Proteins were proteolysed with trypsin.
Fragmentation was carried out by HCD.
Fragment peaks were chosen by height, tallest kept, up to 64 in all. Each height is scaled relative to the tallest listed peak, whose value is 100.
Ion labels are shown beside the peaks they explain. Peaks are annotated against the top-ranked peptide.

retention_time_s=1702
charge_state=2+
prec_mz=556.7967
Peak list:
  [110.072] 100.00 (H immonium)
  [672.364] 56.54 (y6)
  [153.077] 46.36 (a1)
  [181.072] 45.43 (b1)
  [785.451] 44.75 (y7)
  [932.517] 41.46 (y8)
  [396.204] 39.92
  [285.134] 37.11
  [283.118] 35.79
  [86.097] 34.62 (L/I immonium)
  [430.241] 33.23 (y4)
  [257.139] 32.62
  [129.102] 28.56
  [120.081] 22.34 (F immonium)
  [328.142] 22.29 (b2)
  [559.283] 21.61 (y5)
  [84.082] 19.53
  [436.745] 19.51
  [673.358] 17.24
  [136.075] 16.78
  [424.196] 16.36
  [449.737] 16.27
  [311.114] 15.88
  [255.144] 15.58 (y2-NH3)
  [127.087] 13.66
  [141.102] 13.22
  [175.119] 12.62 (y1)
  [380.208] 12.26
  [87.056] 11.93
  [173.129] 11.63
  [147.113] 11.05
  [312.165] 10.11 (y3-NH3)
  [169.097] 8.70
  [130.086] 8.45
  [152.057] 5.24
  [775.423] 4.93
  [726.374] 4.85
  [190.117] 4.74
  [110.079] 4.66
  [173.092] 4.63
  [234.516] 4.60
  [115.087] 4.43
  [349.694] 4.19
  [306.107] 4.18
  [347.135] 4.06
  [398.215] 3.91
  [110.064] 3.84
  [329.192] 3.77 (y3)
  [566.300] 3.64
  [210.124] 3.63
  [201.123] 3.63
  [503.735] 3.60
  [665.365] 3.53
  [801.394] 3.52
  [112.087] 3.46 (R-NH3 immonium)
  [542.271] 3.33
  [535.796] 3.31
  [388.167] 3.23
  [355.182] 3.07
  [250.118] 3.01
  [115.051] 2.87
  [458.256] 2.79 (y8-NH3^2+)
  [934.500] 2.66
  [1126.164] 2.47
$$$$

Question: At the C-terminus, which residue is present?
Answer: The residue is arginine (R).

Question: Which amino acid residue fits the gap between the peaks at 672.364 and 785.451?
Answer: The difference is 113.087, which corresponds to leucine or isoleucine (L/I), residue mass 113.084.

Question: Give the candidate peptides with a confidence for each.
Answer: [Carbamyl]-HFLIETGPR
Estimated confidence: very high

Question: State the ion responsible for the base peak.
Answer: What appears at m/z 110.072 is H immonium, namely the immonium ion of histidine.

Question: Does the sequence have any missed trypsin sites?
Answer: The peptide contains none.